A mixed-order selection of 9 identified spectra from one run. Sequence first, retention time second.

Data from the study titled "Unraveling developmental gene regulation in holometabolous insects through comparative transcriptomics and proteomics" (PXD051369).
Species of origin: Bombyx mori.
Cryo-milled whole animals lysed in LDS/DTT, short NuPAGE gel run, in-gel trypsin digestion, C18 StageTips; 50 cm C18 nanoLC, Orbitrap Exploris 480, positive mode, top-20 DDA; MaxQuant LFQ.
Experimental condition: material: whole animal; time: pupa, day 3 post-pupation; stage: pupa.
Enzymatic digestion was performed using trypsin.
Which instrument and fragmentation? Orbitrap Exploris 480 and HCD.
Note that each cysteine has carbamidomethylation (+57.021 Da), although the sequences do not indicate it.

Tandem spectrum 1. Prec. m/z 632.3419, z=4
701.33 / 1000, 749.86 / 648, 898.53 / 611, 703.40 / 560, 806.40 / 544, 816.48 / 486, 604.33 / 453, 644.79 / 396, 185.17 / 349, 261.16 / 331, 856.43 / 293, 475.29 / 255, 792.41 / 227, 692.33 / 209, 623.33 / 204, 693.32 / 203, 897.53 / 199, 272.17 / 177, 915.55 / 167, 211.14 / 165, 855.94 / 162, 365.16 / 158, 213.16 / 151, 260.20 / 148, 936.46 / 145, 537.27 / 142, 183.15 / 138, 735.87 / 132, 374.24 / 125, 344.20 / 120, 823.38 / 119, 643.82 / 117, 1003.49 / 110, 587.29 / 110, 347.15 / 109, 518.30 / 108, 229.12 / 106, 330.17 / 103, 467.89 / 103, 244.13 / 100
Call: IPSGHEMALHVNDPLVIVETLNK
Probability correct: 99%
Other contenders: none
Matched peaks: 701.33 b13²⁺ | 749.86 b14²⁺ | 898.53 y8-NH3 | 703.40 y6 | 806.40 b15²⁺ | 816.48 y7 | 604.33 y5 | 185.17 LV-CO internal | 261.16 y2 | 475.29 y4 | 692.33 b13-H2O²⁺ | 915.55 y8 | 211.14 b2 | 855.94 b16²⁺ | 213.16 LV internal | 936.46 b9 | 537.27 b10²⁺ | 183.15 a2 | 374.24 y3 | 823.38 b8 | 643.82 b12²⁺ | 229.12 VE internal | 330.17 VET internal | 467.89 b13³⁺ | 244.13 y2-NH3
Eluted at 103.4 min

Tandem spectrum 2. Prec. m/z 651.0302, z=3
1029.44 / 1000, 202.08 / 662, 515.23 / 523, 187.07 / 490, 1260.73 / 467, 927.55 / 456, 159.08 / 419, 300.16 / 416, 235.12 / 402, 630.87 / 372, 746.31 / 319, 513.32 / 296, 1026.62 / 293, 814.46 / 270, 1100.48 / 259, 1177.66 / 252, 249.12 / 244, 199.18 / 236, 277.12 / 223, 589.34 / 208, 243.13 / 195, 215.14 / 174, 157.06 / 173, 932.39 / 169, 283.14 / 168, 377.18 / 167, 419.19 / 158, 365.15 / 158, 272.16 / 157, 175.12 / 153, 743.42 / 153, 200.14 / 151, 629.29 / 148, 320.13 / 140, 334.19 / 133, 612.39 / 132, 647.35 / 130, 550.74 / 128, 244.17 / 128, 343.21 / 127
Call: SNYVNIPHVIAMVGLPAR
Probability correct: 90%
Other contenders: none
Matched peaks: 202.08 b2 | 1260.73 y12 | 927.55 y9 | 630.87 y12²⁺ | 513.32 y5 | 1026.62 y10 | 814.46 y8 | 377.18 NYV internal | 365.15 b3 | 175.12 y1 | 743.42 y7 | 334.19 PHV internal | 612.39 y6 | 343.21 y3
Eluted at 106.2 min

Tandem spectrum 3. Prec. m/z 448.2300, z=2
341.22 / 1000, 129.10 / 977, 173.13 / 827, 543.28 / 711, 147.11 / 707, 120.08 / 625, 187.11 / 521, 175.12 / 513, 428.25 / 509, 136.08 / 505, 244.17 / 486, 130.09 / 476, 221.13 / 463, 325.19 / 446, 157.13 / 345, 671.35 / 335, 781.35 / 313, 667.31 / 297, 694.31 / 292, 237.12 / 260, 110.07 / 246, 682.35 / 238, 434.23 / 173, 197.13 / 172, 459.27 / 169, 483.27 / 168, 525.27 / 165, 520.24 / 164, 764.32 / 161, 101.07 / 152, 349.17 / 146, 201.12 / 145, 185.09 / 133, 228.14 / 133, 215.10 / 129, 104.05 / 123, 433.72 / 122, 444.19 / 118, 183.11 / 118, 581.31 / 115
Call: (pyro)-QGAIDSPPK
Probability correct: 99%
Other contenders: none
Matched peaks: 341.22 y3 | 129.10 y1-H2O | 543.28 y5 | 147.11 y1 | 428.25 y4 | 244.17 y2 | 130.09 y1-NH3 | 525.27 y5-H2O | 101.07 imm(Q)
Eluted at 44.6 min

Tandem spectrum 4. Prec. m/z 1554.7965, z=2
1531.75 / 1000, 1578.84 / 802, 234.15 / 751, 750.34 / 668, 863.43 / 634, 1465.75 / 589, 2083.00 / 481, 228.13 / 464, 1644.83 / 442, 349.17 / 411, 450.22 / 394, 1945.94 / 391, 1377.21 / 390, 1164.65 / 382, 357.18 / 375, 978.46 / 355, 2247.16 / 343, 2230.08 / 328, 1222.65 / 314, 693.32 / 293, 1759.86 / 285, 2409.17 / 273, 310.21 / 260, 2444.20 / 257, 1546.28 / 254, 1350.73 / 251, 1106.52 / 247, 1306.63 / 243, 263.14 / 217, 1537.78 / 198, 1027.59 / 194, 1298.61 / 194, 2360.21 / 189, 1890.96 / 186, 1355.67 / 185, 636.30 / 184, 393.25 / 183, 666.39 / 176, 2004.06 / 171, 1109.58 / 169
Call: NIEPLVTLFHWDLPQSLQDLGGWTNSK
Probability correct: 99%
Other contenders: none
Matched peaks: 1578.84 b13 | 234.15 y2 | 1465.75 b12 | 228.13 b2 | 1164.65 b10 | 357.18 b3 | 2247.16 b19 | 310.21 PLV internal | 1546.28 precursor-NH3²⁺ | 1350.73 b11 | 1106.52 y19-NH3²⁺ | 1027.59 b9 | 2004.06 b17
Eluted at 114.4 min

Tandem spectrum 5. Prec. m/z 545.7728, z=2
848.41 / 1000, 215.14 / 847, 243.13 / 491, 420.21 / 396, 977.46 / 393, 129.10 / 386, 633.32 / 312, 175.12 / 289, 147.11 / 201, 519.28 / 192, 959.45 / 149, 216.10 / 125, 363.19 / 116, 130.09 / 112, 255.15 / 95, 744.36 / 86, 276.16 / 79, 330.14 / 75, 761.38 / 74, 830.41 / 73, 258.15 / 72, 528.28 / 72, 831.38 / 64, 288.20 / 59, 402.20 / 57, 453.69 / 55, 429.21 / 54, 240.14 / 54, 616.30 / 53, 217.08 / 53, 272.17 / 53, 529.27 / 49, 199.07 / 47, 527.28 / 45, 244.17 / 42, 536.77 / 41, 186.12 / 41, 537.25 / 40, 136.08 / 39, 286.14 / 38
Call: IESQNVGSEK
Probability correct: 99%
Other contenders: none
Matched peaks: 848.41 y8 | 215.14 a2 | 243.13 b2 | 420.21 y4 | 977.46 y9 | 129.10 y1-H2O | 633.32 y6 | 147.11 y1 | 519.28 y5 | 959.45 y9-H2O | 216.10 SQ internal | 363.19 y3 | 130.09 y1-NH3 | 744.36 y7-NH3 | 276.16 y2 | 761.38 y7 | 830.41 y8-H2O | 258.15 y2-H2O | 831.38 y8-NH3 | 402.20 y4-H2O | 429.21 SQNV internal | 616.30 y6-NH3 | 217.08 ES internal | 199.07 ES-H2O internal | 536.77 precursor-H2O²⁺
Eluted at 22.1 min

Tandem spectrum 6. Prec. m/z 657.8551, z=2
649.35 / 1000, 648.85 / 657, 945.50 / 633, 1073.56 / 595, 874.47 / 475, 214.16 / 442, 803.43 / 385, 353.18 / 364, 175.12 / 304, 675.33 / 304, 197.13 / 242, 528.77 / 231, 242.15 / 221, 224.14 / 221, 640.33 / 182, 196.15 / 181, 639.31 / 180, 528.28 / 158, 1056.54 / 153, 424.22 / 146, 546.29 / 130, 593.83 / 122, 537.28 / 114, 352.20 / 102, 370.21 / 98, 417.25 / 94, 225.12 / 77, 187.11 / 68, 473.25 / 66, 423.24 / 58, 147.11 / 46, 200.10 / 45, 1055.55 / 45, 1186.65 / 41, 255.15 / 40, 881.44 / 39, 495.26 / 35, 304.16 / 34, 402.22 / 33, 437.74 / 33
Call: QLQAAKEELER
Probability correct: 99%
Other contenders: none
Matched peaks: 649.35 precursor-NH3²⁺ | 648.85 precursor-H2O²⁺ | 945.50 y8 | 1073.56 y9 | 874.47 y7 | 214.16 a2 | 803.43 y6 | 353.18 b3-NH3 | 175.12 y1 | 675.33 y5 | 528.77 y9-NH3²⁺ | 242.15 b2 | 224.14 b2-H2O | 528.28 y4-H2O | 1056.54 y9-NH3 | 424.22 b4-NH3 | 546.29 y4 | 593.83 y10²⁺ | 537.28 y9²⁺ | 352.20 b3-H2O | 370.21 b3 | 417.25 y3 | 225.12 b2-NH3 | 473.25 y8²⁺ | 423.24 b4-H2O | 200.10 QA internal | 1055.55 y9-H2O | 1186.65 y10 | 881.44 b8-NH3 | 304.16 y2 | 402.22 y6²⁺ | 437.74 y7²⁺
Eluted at 37.0 min

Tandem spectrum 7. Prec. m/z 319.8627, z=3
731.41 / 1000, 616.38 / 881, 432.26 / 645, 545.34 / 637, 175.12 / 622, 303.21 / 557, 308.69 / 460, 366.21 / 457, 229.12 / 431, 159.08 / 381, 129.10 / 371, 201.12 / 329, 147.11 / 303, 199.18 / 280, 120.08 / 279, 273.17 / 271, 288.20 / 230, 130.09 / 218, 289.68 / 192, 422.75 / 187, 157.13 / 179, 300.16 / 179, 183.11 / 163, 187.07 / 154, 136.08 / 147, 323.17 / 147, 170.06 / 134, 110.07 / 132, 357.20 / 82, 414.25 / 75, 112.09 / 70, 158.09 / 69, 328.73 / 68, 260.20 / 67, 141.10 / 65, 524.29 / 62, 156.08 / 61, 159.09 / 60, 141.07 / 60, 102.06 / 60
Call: LLDALEKR
Probability correct: 99%
Other contenders: none
Matched peaks: 731.41 y6 | 616.38 y5 | 432.26 y3 | 545.34 y4 | 175.12 y1 | 303.21 y2 | 308.69 y5²⁺ | 366.21 y6²⁺ | 229.12 LD internal | 159.08 DA-CO internal | 201.12 LD-CO internal | 199.18 a2 | 273.17 y4²⁺ | 422.75 y7²⁺ | 300.16 LDA internal | 187.07 DA internal | 357.20 y6-H2O²⁺ | 414.25 y3-H2O | 112.09 imm(R-NH3) | 158.09 y1-NH3 | 102.06 imm(E)
Eluted at 50.1 min

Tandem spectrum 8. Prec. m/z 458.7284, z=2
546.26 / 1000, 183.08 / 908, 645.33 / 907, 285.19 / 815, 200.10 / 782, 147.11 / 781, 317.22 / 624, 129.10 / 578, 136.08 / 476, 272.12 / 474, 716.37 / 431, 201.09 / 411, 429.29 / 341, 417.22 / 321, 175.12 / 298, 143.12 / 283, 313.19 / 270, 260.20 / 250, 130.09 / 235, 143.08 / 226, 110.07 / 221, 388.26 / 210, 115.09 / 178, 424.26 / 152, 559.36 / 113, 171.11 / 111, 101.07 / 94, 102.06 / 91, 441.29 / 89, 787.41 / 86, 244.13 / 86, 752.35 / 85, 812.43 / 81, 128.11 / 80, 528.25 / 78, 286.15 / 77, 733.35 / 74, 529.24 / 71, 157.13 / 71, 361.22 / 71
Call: (ac)-SAAVENQR
Probability correct: 99%
Other contenders: none
Matched peaks: 546.26 y4 | 183.08 b2-H2O | 645.33 y5 | 272.12 b3 | 716.37 y6 | 201.09 b2 | 417.22 y3 | 175.12 y1 | 143.12 AV-CO internal | 143.08 AA internal | 115.09 AA-CO internal | 171.11 AV internal | 101.07 imm(Q) | 102.06 a1 | 787.41 y7 | 244.13 a3 | 528.25 y4-H2O | 286.15 y2-NH3 | 529.24 y4-NH3
Eluted at 31.4 min

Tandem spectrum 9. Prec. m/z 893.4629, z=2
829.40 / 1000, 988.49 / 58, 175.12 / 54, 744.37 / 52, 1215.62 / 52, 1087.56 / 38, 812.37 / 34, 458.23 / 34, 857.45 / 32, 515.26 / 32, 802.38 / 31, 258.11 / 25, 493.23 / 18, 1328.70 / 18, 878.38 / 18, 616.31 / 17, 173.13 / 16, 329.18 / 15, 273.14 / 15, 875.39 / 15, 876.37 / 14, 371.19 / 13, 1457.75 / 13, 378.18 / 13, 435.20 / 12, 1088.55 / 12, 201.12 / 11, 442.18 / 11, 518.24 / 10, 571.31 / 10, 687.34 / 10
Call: SLQEIQVMLGATPQDR
Probability correct: 99%
Other contenders: none
Matched peaks: 988.49 y9 | 175.12 y1 | 744.37 y7 | 1215.62 y11 | 1087.56 y10 | 458.23 b4 | 857.45 y8 | 515.26 y4 | 1328.70 y12 | 616.31 y5 | 173.13 a2 | 329.18 b3 | 371.19 LQE internal | 1457.75 y13 | 201.12 b2 | 571.31 b5 | 687.34 y6
Eluted at 97.0 min